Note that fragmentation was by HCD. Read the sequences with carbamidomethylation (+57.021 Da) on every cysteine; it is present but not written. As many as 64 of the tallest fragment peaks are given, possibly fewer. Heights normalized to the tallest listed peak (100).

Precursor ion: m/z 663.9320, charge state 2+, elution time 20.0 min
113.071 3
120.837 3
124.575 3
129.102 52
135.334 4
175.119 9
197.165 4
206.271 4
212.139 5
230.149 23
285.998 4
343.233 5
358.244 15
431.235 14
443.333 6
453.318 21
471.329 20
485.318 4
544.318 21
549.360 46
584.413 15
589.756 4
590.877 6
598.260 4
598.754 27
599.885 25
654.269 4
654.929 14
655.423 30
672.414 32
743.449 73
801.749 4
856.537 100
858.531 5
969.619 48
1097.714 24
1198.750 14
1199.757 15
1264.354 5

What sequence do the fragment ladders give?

A precursor at m/z 663.9320 with charge 2+ means a neutral mass of 1325.849 Da.

Start at 19.018 (water plus a proton) and follow the y series from the C-terminus:
y1 175.119: +156.101 = R
y3 431.235: +256.116 = perhaps Q + Q
y4 544.318: +113.083 = L/I
y5 672.414: +128.096 = K
y6 743.449: +71.035 = A
y7 856.537: +113.088 = L/I
y8 969.619: +113.082 = L/I
y9 1097.714: +128.095 = K
y10 1198.750: +101.036 = T
From the last y ion up to MH+: 128.11 = K

b series (read from the N-terminus; start 1.007, a proton):
b2 230.149: +229.142 = a mass that would fit K + T
b3 358.244: +128.095 = K
b4 471.329: +113.085 = L/I
b5 584.413: +113.084 = L/I

From these steps alone: KTKLLAKL<gap 256.116>R. Any L could be I.

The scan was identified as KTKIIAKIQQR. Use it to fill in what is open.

QQ accounts for the 256.116 gap (calc. 256.117).
Calculated mass 1325.851 Da; observed 1325.849 Da.

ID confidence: 0.99
Peak labels: y1 175.119, b2-H2O 212.139, b2 230.149, int(TKI) 343.233, b3 358.244, y3 431.235, a4 443.333, b4-H2O 453.318, b4 471.329, y8++ 485.318, y4 544.318, y9++ 549.360, b5 584.413, y10-H2O++ 590.877, y10++ 599.885, p-H2O++ 654.929, p-NH3++ 655.423, y5 672.414, y6 743.449, y7 856.537, y8 969.619, y9 1097.714, y10 1198.750, y10 iso1 1199.757